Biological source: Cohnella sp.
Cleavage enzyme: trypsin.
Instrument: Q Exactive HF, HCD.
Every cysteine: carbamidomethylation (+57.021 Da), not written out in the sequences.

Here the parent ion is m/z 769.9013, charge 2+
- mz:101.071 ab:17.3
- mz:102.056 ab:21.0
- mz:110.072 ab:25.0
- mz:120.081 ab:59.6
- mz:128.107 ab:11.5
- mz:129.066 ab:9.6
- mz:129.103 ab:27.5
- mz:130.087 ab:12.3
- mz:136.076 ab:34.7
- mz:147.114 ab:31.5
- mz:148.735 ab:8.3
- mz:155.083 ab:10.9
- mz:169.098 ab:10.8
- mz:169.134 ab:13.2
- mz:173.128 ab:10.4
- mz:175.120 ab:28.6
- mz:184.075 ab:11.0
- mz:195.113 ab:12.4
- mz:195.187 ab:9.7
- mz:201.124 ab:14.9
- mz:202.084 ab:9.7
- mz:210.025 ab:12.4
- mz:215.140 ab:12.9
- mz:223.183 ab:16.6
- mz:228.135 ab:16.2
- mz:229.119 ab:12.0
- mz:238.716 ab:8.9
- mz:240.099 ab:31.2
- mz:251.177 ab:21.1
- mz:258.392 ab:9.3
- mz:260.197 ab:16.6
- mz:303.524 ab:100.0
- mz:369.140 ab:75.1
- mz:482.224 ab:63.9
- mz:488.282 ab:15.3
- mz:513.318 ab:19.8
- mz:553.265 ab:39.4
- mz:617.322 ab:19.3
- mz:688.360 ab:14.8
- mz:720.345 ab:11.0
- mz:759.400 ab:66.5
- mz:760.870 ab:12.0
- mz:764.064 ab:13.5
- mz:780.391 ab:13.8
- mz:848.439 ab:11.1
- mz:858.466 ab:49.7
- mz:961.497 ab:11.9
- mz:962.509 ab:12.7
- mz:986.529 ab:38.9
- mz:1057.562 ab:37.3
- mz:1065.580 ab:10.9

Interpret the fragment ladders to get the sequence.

A precursor at m/z 769.9013 with charge 2+ means a neutral mass of 1537.788 Da.

y series, C-terminal residue first, counted from water plus a proton (19.018):
y1 175.120: +156.102 = R
y? 488.282: +313.162 = a gap that this step does not resolve
y? 617.322: +129.040 = E
y? 688.360: +71.038 = A
y? 759.400: +71.040 = A
y? 858.466: +99.066 = V
y? 986.529: +128.063 = Q
y? 1057.562: +71.033 = A
Last y ion to whole peptide (MH+): 481.23 = a gap that this step does not resolve

b-ion ladder, read starting at the N-terminus, from a single proton (1.007):
b? 240.099: +239.092 = a gap that this step does not resolve
b? 369.140: +129.041 = E
b? 482.224: +113.084 = L/I
b? 553.265: +71.041 = A
b? 780.391: +227.126 = tentatively A + R, or L/I + N, or Q + V, order unknown

These singly charged ions give only part of the sequence: <239.092>ELAQVAAE<313.162>R. I and L are not distinguished.

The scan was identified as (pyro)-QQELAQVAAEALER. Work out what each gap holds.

239.092: (pyro)-QQ, 239.091 by calculation
313.162: ALE, 313.164 by calculation
The peptide's calculated mass is 1537.774 Da.

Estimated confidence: very high
Ion assignments:
| m/z | ion |
|---|---|
| 175.120 | y1 |
| 488.282 | y4 |
| 617.322 | y5 |
| 688.360 | y6 |
| 759.400 | y7 |
| 858.466 | y8 |
| 986.529 | y9 |
| 1057.562 | y10 |
| 240.099 | b2 |
| 369.140 | b3 |
| 482.224 | b4 |
| 553.265 | b5 |
| 780.391 | b7 |
| 228.135 | internal QV |
| 101.071 | immonium Q |
| 102.056 | immonium E |